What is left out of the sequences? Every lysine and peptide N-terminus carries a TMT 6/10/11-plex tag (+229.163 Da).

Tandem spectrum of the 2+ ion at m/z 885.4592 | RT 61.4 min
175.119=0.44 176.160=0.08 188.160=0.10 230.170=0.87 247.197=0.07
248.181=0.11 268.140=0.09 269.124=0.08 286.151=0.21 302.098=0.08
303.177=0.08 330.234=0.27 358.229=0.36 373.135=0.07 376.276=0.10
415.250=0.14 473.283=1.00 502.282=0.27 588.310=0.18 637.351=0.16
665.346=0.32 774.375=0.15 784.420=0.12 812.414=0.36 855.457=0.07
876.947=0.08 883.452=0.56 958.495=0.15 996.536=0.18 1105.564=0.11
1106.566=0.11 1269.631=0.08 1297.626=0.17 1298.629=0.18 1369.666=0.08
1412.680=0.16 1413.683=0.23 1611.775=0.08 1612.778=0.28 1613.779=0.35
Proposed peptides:
1. QGSYFAIGEDAVQR (confident, 99%)
Chemical formula: C75[13C]4H121N20[15N]O25
Calculated monoisotopic mass: 1768.8947 Da
Precursor error: +5.2 ppm
Precursor neutral mass: 1768.904 Da
Marked peaks:
175.119=0.44[y1] 176.160=0.08[unassigned] 188.160=0.10[unassigned] 230.170=0.87[tag ion] 247.197=0.07[unassigned]
248.181=0.11[unassigned] 268.140=0.09[unassigned] 269.124=0.08[unassigned] 286.151=0.21[y2-17] 302.098=0.08[internal GED]
303.177=0.08[y2] 330.234=0.27[a1] 358.229=0.36[b1] 373.135=0.07[internal GEDA] 376.276=0.10[unassigned]
415.250=0.14[b2] 473.283=1.00[y4] 502.282=0.27[b3] 588.310=0.18[y5] 637.351=0.16[a4]
665.346=0.32[b4] 774.375=0.15[y7] 784.420=0.12[a5] 812.414=0.36[b5] 855.457=0.07[a6]
876.947=0.08[prec-17(2+)] 883.452=0.56[b6] 958.495=0.15[y9] 996.536=0.18[b7] 1105.564=0.11[y10]
1106.566=0.11[y10+i] 1269.631=0.08[a10] 1297.626=0.17[b10] 1298.629=0.18[b10+i] 1369.666=0.08[unassigned]
1412.680=0.16[y13] 1413.683=0.23[y13+i] 1611.775=0.08[unassigned] 1612.778=0.28[unassigned] 1613.779=0.35[unassigned]

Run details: Species sampled: Drosophila melanogaster. Experimental condition: run type: fraction series; strain: w1118; material: thorax (skeletal muscle), male; mixed conditions: age 1 week and 8 weeks; fraction: 15. The enzyme used for digestion was trypsin. Note that the data were acquired on Orbitrap Fusion with HCD fragmentation.